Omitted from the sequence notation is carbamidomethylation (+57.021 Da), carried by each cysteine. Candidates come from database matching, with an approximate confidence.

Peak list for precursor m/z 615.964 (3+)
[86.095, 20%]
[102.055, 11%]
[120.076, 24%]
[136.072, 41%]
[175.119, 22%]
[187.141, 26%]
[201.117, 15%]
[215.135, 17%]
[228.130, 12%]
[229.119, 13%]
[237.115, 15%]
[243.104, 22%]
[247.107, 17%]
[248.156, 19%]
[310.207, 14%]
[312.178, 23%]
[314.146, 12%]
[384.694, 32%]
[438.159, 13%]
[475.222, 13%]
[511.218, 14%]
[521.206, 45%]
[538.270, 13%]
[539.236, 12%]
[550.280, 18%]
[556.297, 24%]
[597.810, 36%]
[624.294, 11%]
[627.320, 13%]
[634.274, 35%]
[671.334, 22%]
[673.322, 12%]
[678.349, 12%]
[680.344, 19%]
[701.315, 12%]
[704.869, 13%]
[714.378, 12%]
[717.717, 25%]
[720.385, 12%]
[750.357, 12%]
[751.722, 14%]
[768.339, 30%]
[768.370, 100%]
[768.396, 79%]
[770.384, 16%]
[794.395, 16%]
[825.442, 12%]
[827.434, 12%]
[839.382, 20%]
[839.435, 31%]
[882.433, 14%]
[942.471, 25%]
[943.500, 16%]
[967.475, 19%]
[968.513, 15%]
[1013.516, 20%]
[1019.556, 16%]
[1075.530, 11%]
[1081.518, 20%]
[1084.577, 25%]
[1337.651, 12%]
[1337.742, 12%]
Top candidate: [Gln->pyro-Glu]-QYYTLLNQAPDMLHR
Probability correct: 99%
Other candidates: nothing close
Modified residues: cyclisation to pyroglutamate on the N-terminus | Calculated mass: 1844.8880 Da | Explained intensity: 36% | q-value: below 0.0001 | Protein's organism: Homo sapiens | Stretches of unproven order: Q1-Y3, T4-L5, M12-L13
Ion assignments: imm L/I 86.095, y1 175.119, a2 247.107, y2 312.178, internal NQA 314.146, y6²⁺ 384.694, b3 438.159, b4-H2O 521.206, y4 556.297, y10²⁺ 597.810, y5 671.334, y12²⁺ 704.869, y6-H2O 750.357, y6 768.370, y7 839.435, y8 967.475, y9 1081.518

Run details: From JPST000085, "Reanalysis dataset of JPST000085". The sample analysed here came from Homo sapiens. iPSC (585A1) protein digest analysed without prefractionation on a 2-m monolithic silica C18 capillary column, TripleTOF 5600; searched with ProteinPilot, X!Tandem and Comet against UniProt/Swiss-Prot human, 1% FDR. Experimental condition: strain: 585A1 induced pluripotent stem cell line; material: cells. The peptides come from proteins digested with trypsin. The measurements were made on TripleTOF 5600.